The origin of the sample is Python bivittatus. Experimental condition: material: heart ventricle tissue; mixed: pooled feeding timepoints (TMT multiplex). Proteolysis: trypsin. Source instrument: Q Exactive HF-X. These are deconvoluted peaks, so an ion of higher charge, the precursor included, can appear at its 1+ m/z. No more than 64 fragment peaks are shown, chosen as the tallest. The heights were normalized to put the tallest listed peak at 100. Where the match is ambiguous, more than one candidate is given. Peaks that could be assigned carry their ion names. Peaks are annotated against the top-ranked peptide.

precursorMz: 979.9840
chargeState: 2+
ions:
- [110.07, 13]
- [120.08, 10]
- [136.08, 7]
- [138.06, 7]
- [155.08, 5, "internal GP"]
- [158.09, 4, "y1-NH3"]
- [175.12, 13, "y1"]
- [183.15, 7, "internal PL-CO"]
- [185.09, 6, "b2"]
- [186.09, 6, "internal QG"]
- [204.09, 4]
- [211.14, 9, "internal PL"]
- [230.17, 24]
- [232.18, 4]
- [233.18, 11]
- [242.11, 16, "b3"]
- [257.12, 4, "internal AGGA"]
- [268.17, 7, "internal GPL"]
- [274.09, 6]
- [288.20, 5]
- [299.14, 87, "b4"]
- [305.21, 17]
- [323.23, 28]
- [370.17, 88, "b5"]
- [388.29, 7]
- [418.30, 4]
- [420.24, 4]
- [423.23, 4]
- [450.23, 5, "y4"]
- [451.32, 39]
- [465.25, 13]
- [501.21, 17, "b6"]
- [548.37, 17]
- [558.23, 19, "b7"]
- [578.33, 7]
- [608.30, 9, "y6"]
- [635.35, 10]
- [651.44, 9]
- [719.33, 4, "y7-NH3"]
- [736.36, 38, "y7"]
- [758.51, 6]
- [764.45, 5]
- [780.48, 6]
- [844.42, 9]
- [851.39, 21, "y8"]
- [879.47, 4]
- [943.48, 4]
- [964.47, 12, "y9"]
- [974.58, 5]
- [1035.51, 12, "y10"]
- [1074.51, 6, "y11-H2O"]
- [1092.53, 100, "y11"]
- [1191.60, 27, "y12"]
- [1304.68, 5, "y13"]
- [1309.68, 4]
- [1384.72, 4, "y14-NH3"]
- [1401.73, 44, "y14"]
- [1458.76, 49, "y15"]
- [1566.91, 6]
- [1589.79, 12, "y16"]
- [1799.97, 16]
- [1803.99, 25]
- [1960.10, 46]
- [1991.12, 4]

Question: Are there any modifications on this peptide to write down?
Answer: Yes. Reportable: acetylation on the N-terminus.

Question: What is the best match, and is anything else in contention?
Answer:
1) [+42.0106]-AAGGAMGPLVGAIDQGTSSTR 99%

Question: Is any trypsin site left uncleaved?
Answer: None present.

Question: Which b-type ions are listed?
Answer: b2, b3, b4, b5, b6 and b7.